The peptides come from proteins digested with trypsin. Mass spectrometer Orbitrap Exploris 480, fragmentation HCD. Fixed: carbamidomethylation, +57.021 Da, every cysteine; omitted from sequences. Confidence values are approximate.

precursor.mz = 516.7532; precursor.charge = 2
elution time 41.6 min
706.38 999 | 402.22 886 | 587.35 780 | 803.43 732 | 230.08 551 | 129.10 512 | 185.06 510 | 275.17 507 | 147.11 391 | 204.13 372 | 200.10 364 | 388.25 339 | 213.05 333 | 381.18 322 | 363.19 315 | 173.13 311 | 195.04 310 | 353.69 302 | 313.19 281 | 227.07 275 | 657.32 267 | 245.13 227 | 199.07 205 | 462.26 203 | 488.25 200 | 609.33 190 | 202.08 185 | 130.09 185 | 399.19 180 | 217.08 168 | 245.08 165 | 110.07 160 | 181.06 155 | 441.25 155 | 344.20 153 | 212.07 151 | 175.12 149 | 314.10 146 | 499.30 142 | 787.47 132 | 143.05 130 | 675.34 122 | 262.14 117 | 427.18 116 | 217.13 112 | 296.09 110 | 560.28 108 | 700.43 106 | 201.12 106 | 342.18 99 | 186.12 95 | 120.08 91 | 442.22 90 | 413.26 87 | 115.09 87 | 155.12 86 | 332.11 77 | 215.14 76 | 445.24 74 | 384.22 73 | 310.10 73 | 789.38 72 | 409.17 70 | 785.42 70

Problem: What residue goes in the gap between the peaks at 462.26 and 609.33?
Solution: It works out to 147.07, which fits phenylalanine (F) (residue mass 147.07).

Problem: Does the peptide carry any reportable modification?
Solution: No modification to report.

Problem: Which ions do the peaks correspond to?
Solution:
147.11,y1
262.14,y2
363.19,y3
462.26,y4
609.33,y5
706.38,y6
353.69,y6(2+)
803.43,y7
402.22,y7(2+)
230.08,b2
129.10,y1-H2O
130.09,y1-NH3
785.42,y7-H2O
212.07,b2-H2O
213.05,b2-NH3
310.10,b3-NH3
202.08,a2
342.18,internal-PPF
344.20,internal-PFV
441.25,internal-PPFV
445.24,internal-PFVT
657.32,internal-PPFVTD
120.08,Imm-F

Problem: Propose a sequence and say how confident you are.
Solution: DNPPFVTDK
Reliability: almost certain, 99%
Lower-ranked matches: none in contention
Likely interfering peptide: EDSIAQIAGK (2+), giving y2 204.13, b2 245.08, y3 275.17, b3 332.11, y4 388.25, y6 587.35, y7 700.43